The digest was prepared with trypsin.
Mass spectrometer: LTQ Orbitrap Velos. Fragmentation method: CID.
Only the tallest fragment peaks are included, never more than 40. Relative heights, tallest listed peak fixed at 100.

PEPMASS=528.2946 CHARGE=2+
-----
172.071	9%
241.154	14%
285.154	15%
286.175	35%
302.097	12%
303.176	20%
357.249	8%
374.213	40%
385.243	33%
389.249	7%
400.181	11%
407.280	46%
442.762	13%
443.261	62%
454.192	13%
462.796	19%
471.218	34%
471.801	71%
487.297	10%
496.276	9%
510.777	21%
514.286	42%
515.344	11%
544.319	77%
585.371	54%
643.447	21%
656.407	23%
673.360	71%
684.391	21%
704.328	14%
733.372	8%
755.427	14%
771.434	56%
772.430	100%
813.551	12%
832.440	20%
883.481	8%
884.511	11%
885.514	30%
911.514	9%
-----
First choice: GNIDAPVTIR (high)
Calculated monoisotopic mass: 1054.5771 Da; Intensity explained: 22%; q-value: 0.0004; Neutral mass: 1054.575 Da; Order taken from the database: G1-N2, P6-V7, T8-R10
Fragment assignments:
| m/z | ion |
|---|---|
| 389.249 | y3+ |
| 585.371 | y5+ |
| 656.407 | y6+ |
| 771.434 | y7+ |
| 884.511 | y8+ |
| 442.762 | y8++ |
| 172.071 | b2+ |
| 285.154 | b3+ |
| 400.181 | b4+ |
| 471.218 | b5+ |
| 454.192 | b5-NH3+ |